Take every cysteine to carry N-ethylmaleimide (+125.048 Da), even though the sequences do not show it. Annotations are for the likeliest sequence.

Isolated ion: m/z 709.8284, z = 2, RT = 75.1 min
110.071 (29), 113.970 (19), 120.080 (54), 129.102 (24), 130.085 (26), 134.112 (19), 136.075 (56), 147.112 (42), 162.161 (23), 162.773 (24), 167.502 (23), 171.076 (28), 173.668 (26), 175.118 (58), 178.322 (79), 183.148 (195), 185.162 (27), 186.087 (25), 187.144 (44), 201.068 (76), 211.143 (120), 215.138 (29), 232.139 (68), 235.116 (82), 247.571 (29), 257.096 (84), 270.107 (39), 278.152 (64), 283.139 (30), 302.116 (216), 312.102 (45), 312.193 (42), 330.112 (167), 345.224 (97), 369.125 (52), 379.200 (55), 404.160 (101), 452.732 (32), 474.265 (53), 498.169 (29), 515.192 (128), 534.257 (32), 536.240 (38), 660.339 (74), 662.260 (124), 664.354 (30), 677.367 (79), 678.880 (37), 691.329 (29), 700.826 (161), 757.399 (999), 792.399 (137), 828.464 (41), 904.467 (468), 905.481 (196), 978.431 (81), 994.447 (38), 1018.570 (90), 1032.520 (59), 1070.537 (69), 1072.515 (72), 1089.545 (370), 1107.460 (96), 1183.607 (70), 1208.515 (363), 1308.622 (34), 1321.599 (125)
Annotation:
120.080,immonium F
175.118,y1
186.087,internal GQ
201.068,a1
232.139,y2
302.116,a2
312.102,b2-H2O
330.112,b2
345.224,y3
369.125,b3-H2O
379.200,y6^2
452.732,y7^2
474.265,y4
498.169,b4-NH3
515.192,b4
660.339,y5
662.260,b5
700.826,prec-H2O^2
757.399,y6
904.467,y7
1032.520,y8
1072.515,y9-NH3
1089.545,y9
Best candidate: CTGQFPWELGR (high, 99%)
Chemical formula: C64H91N17O18S; Monoisotopic mass: 1417.6449 Da; Share of listed intensity explained: 55%; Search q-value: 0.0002; Precursor neutral mass: 1417.642 Da
Another precursor seems to contribute: GETLLLDGQFVAR, 2+, precursor 709.88. Ions: y6 677.367, y7 792.399, y8 905.481, y9 1018.570

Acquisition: The study's record names Yarrowia lipolytica and Rhodotorula toruloides. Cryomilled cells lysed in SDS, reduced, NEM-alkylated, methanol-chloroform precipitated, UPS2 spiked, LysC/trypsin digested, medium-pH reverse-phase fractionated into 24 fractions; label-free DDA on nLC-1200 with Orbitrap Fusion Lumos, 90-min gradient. Sample conditions: strain: IFO0880; material: cells; method: label-free data-dependent acquisition, Orbitrap Fusion Lumos. Proteins were proteolysed with trypsin. Fragmentation by HCD.